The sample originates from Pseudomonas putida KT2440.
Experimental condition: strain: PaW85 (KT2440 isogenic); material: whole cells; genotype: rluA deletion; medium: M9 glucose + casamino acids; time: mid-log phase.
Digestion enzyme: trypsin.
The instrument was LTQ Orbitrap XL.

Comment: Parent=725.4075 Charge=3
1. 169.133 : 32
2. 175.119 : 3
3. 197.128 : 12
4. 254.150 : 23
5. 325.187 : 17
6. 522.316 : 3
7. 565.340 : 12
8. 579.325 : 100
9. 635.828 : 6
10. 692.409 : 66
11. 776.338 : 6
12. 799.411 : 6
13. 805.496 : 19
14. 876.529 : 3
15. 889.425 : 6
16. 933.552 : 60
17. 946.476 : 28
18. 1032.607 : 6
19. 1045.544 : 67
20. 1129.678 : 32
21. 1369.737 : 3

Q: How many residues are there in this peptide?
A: Its length is 21 residues.

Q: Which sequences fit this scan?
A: FSGVAHSLFVPVGAILGIYAR - 0.99

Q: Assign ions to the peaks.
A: 169.133 is int. VP-CO, 175.119 is y1, 197.128 is int. VP, 254.150 is int. PVG, 325.187 is int. PVGA, 565.340 is y11++, 579.325 is y5, 692.409 is y6, 799.411 is b8, 805.496 is y7, 876.529 is y8, 933.552 is y9, 946.476 is b9, 1045.544 is b10, 1129.678 is y11, 1369.737 is b14

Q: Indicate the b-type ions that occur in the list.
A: b8, b9, b10 and b14.

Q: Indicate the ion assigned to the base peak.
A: Peak m/z 579.325 -> y5: the last 5 residues (GIYAR), charge 1+.

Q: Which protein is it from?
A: ClpXP protease specificity-enhancing factor (sspB, Q88N91), residues 81 to 101.

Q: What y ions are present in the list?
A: y1, y5, y6, y7, y8, y9 and y11.